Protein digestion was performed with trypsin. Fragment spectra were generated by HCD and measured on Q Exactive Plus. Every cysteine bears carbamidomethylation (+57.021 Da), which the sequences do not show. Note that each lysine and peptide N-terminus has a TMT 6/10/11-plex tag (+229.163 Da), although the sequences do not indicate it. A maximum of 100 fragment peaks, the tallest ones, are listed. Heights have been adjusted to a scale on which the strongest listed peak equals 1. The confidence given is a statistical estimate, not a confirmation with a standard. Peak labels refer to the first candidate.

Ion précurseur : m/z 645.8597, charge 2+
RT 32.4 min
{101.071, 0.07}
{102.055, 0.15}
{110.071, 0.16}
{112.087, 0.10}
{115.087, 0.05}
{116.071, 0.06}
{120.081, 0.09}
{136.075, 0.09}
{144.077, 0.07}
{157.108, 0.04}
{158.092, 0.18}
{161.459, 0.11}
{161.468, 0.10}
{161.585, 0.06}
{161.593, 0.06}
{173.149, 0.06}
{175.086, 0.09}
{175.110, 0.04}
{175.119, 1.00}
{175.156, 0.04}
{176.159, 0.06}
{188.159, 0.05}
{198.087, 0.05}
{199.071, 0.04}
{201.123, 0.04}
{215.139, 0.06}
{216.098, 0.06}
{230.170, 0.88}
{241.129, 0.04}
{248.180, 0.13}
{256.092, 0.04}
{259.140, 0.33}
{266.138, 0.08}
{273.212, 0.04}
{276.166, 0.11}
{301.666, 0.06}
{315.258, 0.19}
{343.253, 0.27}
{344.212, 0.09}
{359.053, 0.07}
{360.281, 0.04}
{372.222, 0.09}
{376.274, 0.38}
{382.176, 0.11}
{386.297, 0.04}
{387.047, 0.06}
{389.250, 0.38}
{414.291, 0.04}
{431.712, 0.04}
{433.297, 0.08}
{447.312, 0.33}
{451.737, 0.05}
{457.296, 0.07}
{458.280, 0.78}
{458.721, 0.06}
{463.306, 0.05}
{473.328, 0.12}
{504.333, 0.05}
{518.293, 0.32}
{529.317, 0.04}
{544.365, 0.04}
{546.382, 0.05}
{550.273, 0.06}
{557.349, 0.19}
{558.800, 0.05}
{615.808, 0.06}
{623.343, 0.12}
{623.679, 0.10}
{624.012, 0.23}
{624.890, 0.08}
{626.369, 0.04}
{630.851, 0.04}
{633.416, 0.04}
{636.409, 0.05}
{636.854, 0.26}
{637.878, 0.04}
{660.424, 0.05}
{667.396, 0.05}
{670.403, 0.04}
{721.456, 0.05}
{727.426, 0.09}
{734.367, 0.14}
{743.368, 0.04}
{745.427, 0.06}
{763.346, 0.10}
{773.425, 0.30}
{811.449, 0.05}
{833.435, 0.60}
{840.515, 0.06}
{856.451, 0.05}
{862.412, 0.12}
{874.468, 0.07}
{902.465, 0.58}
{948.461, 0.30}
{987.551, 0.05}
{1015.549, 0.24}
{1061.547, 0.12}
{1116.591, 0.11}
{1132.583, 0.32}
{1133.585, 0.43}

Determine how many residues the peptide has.
Length: 9 residues.

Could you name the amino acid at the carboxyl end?
R = arginine.

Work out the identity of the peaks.
  175.119 y1 +R
  276.166 y2 +T
  389.250 y3 +L
  518.293 y4 +E
  734.367 y6 +SE
  833.435 y7 +V
  948.461 y8 +D
  343.253 b1 +L
  458.280 b2 +D
  557.349 b3 +V
  773.425 b5 +SE
  902.465 b6 +E
  1015.549 b7 +L
  1116.591 b8 +T
  157.108 y1-H2O
  158.092 y1-NH3
  259.140 y2-NH3
  372.222 y3-NH3
  626.369 b4-H2O
  315.258 a1
  745.427 a5
  874.468 a6
  987.551 a7
  636.854 parent-H2O^2
  215.139 LT internal
  102.055 immonium E
  112.087 immonium R-NH3
  230.170 whole tag

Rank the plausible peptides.
* LDVSEELTR (very strong, 99%)